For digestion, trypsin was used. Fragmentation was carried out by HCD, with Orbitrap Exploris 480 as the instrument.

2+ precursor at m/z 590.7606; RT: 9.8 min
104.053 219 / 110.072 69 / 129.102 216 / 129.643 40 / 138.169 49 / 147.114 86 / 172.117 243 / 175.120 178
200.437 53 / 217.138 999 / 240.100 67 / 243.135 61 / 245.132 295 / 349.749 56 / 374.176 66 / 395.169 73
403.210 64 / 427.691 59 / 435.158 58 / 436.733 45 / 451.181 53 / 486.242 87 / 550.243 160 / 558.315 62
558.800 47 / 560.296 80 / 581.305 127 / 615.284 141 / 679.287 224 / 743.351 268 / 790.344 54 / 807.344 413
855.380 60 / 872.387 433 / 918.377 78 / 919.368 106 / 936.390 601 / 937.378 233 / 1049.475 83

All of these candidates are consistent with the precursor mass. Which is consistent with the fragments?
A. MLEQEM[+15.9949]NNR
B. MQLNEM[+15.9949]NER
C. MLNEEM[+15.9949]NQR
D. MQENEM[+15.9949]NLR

(A)
Matched b and y ions stand at 9 for A, 2 for B, 4 for C and 2 for D.

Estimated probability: 99%
Peak annotations: 104.053 (immonium M), 175.120 (y1), 217.138 (a2), 243.135 (int LE), 245.132 (b2), 374.176 (b3), 395.169 (y6-H2O++), 403.210 (y3), 486.242 (y4-CH4SO), 550.243 (y4), 615.284 (y5-CH4SO), 679.287 (y5), 743.351 (y6-CH4SO), 807.344 (y6), 872.387 (y7-CH4SO), 918.377 (y7-H2O), 919.368 (y7-NH3), 936.390 (y7), 1049.475 (y8)